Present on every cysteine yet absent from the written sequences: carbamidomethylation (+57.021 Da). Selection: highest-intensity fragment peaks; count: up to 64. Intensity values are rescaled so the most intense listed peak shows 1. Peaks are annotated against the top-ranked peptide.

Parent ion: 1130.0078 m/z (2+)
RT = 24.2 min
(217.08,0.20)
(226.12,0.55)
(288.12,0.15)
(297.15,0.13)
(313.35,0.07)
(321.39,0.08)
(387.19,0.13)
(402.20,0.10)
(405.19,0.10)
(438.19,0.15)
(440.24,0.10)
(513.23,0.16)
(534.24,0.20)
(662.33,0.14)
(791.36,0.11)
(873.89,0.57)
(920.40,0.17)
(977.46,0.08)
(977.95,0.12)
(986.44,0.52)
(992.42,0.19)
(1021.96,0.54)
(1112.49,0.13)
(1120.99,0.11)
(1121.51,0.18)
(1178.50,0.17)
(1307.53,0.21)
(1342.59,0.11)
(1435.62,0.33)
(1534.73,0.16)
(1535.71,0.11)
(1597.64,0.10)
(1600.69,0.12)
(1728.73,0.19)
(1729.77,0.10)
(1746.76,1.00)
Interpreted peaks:
- y3, 405.19
- y4, 534.24
- y5, 662.33
- y6, 791.36
- y7, 920.40
- y9, 1178.50
- y10, 1307.53
- y11, 1435.62
- y14, 1746.76
- y14^2, 873.89
- y16^2, 986.44
- y17^2, 1021.96
- b2, 217.08
- b3, 288.12
- b5, 513.23
- b14, 1597.64
- b17^2, 992.42
- y3-H2O, 387.19
- y14-H2O, 1728.73
- y14-NH3, 1729.77
- precursor-H2O^2, 1120.99
- internal PQ, 226.12
- internal APQ, 297.15
- internal PQPD, 438.19
- internal PDVK, 440.24
Possible peptides:
1. TDAPQPDVKEEEEEKEEEK [secure]
Mods: none
Molecular formula: C93H147N23O42
Calculated mass: 2258.0074 Da
Precursor error: -2.8 ppm
Share of listed intensity explained: 83%
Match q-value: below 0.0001
Protein match: Calnexin (CANX, P27824)
Stretches of unproven order: T1-D2, P4-Q5, P6-V8, E18-K19

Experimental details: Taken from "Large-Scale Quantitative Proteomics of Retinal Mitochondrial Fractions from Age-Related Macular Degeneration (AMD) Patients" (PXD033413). The biological source of the sample is Homo sapiens. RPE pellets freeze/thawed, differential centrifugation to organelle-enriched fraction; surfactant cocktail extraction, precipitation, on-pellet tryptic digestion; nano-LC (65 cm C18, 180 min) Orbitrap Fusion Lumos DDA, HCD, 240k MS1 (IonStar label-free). Sample conditions: material: retinal pigment epithelium, organelle-enriched fraction; clinical group: early AMD (Minnesota Grading System stage 2). Digestion protease: trypsin. For these measurements the instrument was Orbitrap Fusion Lumos.